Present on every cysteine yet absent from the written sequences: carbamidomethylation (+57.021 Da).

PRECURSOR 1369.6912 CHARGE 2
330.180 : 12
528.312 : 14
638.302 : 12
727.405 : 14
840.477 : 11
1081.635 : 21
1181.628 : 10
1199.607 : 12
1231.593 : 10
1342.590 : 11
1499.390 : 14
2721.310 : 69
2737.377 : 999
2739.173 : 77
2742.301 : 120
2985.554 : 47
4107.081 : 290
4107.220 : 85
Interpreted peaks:
ion	m/z
y5	638.302
y11	1342.590
b7	727.405
b8 +L	840.477
b10 +QI	1081.635
Sequence: ITGDQVILQIDSIPSEDLYCVGFR - tentative
Neutral mass: 2737.368 Da

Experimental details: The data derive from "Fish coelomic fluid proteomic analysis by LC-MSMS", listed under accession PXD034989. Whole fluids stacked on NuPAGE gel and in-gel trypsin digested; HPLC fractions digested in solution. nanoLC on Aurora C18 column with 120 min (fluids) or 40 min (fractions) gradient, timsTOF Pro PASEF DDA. The sample was digested using trypsin. What were the spectra measured on? timsTOF Pro.